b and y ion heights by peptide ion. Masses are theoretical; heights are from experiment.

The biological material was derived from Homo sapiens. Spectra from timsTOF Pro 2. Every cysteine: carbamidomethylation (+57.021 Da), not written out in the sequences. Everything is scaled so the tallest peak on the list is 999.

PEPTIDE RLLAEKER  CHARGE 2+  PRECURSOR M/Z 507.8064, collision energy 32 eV
270.19 227 b2
383.28 130 b3
432.26 211 y3
454.31 97 b4
561.30 390 y4
583.36 845 b5
632.34 512 y5
711.45 999 b6
745.42 861 y6
840.49 503 b7
858.50 398 y7

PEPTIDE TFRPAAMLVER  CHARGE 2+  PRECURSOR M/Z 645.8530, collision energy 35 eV
304.16 574 y2
405.22 808 b3
516.31 234 y4
647.35 744 y5
718.39 999 y6
775.39 213 b7
886.48 553 y8
888.48 510 b8
1116.59 213 b10

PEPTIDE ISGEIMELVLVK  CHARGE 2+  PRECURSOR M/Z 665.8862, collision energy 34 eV
258.14 457 b3
359.27 428 y3
387.19 956 b4
458.33 357 y4
500.27 300 b5
571.42 685 y5
700.46 999 y6
760.35 714 b7
831.50 442 y7
944.58 628 y8
972.51 342 b9
1073.63 328 y9
1130.65 714 y10
1217.68 342 y11

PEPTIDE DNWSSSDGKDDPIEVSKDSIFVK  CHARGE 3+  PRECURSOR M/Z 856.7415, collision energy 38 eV
246.18 483 y2
393.25 83 y3
416.16 200 b3
462.26 508 y8++
489.20 83 b9++
503.19 233 b4
506.33 216 y4
511.80 358 y9++
576.32 225 y10++
593.37 216 y5
604.23 924 b11++
652.75 766 b12++
677.25 549 b6
681.39 999 y12++
708.39 191 y6
709.30 366 b13++
738.90 241 y13++
792.28 491 b7
836.49 333 y7
849.30 83 b8
860.46 183 y15++
888.97 450 y16++
923.52 300 y8
930.92 291 b17++
946.49 358 y17++
988.43 92 b18++
990.00 241 y18++
1022.59 433 y9
1033.52 391 y19++
1077.03 408 y20++
1092.42 258 b10
1151.63 266 y10
1170.07 92 y21++
1207.45 117 b11
1211.56 216 b22++
1361.77 266 y12
1417.59 100 b13
1591.82 92 y14
1645.70 83 b15

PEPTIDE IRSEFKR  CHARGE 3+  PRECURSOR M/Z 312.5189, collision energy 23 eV
270.19 222 b2
303.21 386 y2
357.22 338 b3
381.22 251 b6++
411.73 246 y6++
450.28 999 y3
486.27 454 b4
579.32 183 y4
666.36 319 y5

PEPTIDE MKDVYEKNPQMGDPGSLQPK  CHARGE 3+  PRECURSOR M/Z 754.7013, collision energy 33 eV
244.17 359 y2
260.14 500 b2
372.22 781 y3
375.17 333 b3
474.24 819 b4
504.74 525 b8++
553.27 256 b9++
572.34 935 y5
617.30 692 b10++
627.81 487 y12++
629.36 423 y6
637.30 999 b5
682.82 359 b11++
684.83 781 y13++
726.41 909 y7
748.88 640 y14++
766.34 487 b6
768.84 487 b13++
813.40 141 y15++
841.44 525 y8
894.44 307 b7
894.93 141 y16++
898.46 295 y9
944.47 512 y17++
1001.98 295 y18++
1008.48 666 b8
1009.97 704 b18++
1029.50 653 y10
1066.03 602 y19++
1233.59 602 b10
1254.61 935 y12
1368.66 307 y13
1421.66 282 b12